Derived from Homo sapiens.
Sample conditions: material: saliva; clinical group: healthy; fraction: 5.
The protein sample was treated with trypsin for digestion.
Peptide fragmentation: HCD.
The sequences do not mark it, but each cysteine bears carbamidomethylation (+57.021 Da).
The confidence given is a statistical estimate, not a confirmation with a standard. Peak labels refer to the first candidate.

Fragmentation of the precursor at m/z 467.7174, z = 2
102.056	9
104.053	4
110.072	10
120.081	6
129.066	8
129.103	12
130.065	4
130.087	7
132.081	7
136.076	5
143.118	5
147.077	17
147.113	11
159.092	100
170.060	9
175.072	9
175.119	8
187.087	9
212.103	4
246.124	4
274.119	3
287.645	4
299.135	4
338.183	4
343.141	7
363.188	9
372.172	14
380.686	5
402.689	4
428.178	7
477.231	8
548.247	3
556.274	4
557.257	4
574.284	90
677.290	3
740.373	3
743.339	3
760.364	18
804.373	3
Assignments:
  102.056 imm. E
  129.103 y1-H2O
  130.087 y1-NH3
  147.077 a2
  147.113 y1
  159.092 imm. W
  175.072 b2
  212.103 int. PN
  246.124 int. SW-CO
  274.119 int. SW
  287.645 y5²⁺
  299.135 int. PNS
  343.141 b3-H2O
  363.188 y3
  372.172 y6-NH3²⁺
  380.686 y6²⁺
  428.178 int. PNSE
  477.231 y4
  556.274 y5-H2O
  557.257 y5-NH3
  574.284 y5
  743.339 y6-NH3
  760.364 y6
Peptide candidates:
1. SSWPNSEK | near certain
PTMs: none
Elemental formula: C40H59N11O15
Calculated mass: 933.4192 Da
Mass error: +1.1 ppm
Bond coverage: 5 of 7
Protein: Unconventional myosin-Vb (MYO5B, Q9ULV0)
Location: 1289-1296
Protein's organism: Homo sapiens
Precursor neutral mass: 933.420 Da
Residues the ladder does not order: S6-E7